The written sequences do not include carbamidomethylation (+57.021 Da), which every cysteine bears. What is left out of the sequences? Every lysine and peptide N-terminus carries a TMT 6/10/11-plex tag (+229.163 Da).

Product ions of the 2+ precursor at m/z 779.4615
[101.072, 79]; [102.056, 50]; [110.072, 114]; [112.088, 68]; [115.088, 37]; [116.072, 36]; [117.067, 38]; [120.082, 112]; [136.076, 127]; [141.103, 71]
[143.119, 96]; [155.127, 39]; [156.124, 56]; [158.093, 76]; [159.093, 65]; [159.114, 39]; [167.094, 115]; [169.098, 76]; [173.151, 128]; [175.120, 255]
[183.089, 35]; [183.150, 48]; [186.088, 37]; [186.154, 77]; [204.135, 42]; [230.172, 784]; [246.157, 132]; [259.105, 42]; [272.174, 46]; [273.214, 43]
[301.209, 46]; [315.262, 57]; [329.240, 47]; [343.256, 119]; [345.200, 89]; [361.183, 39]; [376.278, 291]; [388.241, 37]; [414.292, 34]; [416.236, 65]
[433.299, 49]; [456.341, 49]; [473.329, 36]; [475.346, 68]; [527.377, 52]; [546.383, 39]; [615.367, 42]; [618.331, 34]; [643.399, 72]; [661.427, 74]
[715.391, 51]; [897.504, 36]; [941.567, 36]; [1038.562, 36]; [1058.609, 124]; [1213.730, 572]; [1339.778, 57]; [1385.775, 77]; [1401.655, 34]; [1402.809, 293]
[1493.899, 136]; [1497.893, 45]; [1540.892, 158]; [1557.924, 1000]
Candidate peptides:
- DAPIRDWVK: fairly confident, 95%
Theoretical neutral mass: 1556.9081 Da
Precursor mass error: +0.3 ppm
Intensity explained: 45%
From protein: Isocitrate dehydrogenase [NADP] (icd2, Q0JZW1)
Position in protein: 466-474
Taxon: Cupriavidus necator
Assignments: 376.278 y1, 475.346 y2, 661.427 y3, 1213.730 y8, 345.200 b1, 416.236 b2, 897.504 b6, 388.241 a2, 1557.924 precursor, 112.088 immonium R-NH3, 159.093 immonium W, 230.172 whole tag

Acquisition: Sample origin: Cupriavidus necator H16. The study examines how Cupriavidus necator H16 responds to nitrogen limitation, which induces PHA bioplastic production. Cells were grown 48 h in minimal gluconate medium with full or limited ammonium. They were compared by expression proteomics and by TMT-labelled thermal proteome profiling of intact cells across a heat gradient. Experimental condition: strain: H16; material: cells. The protease used was trypsin. MS used: Q Exactive. Where isotope peaks gave a fragment's charge, it was converted to its singly charged m/z.